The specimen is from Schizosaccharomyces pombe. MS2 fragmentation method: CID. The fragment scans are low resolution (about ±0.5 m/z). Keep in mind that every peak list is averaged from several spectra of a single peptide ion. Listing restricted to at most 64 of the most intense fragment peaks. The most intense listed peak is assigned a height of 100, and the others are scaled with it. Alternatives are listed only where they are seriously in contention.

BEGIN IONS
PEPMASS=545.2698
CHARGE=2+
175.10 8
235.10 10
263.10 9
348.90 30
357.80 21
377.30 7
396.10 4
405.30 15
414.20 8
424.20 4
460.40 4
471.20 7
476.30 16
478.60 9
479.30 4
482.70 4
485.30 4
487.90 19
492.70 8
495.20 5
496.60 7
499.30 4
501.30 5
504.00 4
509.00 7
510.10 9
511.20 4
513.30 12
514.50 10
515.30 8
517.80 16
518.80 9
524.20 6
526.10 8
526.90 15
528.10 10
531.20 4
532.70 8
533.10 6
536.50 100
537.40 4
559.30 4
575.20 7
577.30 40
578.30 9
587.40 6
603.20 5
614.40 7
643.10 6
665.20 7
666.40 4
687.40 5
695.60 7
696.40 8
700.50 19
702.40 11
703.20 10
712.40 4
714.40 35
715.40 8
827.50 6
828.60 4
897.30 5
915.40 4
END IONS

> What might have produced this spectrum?
DFLHTVSDR (high)

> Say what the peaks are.
175.10 -> y1; 235.10 -> a2; 263.10 -> b2; 348.90 -> y6-H2O 2+; 357.80 -> y6 2+; 377.30 -> y3; 405.30 -> y7-H2O 2+; 414.20 -> y7 2+; 476.30 -> y4; 485.30 -> a4; 487.90 -> y8 2+; 495.20 -> b4-H2O; 513.30 -> b4; 536.50 -> prec-H2O 2+; 559.30 -> y5-H2O; 577.30 -> y5; 578.30 -> y5 isotope; 614.40 -> b5; 696.40 -> y6-H2O; 714.40 -> y6; 715.40 -> y6 isotope; 827.50 -> y7; 915.40 -> b8

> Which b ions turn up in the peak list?
b2, b4, b5 and b8.

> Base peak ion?
Ion: prec-H2O 2+. m/z: 536.50. Corresponds to the whole peptide after loss of water.